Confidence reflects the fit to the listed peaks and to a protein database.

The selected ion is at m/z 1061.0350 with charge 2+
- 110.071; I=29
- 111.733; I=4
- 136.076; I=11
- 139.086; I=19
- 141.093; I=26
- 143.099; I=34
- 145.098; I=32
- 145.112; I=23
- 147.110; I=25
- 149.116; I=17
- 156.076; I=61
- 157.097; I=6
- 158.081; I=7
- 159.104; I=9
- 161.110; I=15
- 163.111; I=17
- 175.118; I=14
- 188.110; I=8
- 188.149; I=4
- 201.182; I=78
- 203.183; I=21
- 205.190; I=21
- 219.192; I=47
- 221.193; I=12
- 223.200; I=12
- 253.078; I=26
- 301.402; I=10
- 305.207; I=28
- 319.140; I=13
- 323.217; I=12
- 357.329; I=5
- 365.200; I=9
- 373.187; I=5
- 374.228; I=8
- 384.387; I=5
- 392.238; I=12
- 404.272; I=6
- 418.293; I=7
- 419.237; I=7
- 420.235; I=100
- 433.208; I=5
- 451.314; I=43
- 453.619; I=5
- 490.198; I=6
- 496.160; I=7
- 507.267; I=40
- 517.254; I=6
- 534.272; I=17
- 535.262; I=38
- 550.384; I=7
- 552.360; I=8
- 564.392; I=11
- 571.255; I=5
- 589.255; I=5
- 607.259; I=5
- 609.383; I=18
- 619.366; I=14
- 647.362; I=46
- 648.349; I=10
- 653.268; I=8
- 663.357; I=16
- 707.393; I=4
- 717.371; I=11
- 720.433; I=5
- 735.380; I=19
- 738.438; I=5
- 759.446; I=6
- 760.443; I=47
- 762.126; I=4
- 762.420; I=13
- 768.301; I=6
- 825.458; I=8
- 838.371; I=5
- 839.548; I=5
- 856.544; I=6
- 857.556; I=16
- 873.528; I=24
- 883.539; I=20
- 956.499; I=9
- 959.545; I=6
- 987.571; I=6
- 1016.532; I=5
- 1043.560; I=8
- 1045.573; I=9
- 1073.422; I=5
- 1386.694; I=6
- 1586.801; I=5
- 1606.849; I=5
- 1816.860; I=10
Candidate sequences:
1. [iTRAQ8plex]-N[Deamidated]DLSPTTMMSEGTK[iTRAQ8plex], probability 0.99
Molecular formula: C74[13C]14H149N21[15N]2O32S2
Calculated monoisotopic mass: 2120.0591 Da
Share of listed intensity explained: 25%
Bond coverage: 10 of 13
Protein match: Putative flavonol reductase/cinnamoyl-CoA reductase (C7M84_023409, A0A3R7MQQ2)
Residues whose order the peaks leave open: P5-M8
Fragment ions: 451.314 -> y(1), 552.360 -> y(2), 609.383 -> y(3), 738.438 -> y(4), 825.458 -> y(5), 956.499 -> y(6), 1386.694 -> y(10), 1586.801 -> y(12), 420.235 -> b(1), 535.262 -> b(2), 648.349 -> b(3), 735.380 -> b(4), 720.433 -> y(4)-H2O, 517.254 -> b(2)-H2O, 717.371 -> b(4)-H2O, 1016.532 -> b(7)-H2O, 392.238 -> a(1), 507.267 -> a(2)

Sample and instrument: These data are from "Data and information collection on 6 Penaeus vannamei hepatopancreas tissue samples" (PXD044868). The sample was taken from Penaeus vannamei. The digesting enzyme was trypsin. MS instrument: Q Exactive HF.